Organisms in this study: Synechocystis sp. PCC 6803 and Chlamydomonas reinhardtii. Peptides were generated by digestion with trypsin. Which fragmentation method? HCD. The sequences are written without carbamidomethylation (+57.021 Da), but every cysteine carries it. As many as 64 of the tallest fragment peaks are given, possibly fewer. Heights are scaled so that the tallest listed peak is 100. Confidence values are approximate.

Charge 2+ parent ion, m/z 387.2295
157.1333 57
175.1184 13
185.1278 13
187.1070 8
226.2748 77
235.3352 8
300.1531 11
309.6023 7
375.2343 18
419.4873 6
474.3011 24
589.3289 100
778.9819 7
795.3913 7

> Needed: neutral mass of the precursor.
The value is 772.444 Da, the product of (m/z − 1.00728) and 2.

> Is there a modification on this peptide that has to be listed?
No.

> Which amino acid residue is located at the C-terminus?
Arginine, symbol R.

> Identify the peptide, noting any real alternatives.
ALDVVTR [0.98]

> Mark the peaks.
y1 175.1184, y3 375.2343, y4 474.3011, y5 589.3289, b2 185.1278, b3 300.1531, a2 157.1333

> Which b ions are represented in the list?
b2 and b3.

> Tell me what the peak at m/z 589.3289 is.
The ion y5 gives the peak at m/z 589.3289; it corresponds to the last 5 residues (DVVTR), charge 1+.

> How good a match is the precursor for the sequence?
The calculated m/z is 387.2294, so the error is +0.2 ppm.

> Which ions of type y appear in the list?
y1, y3, y4 and y5.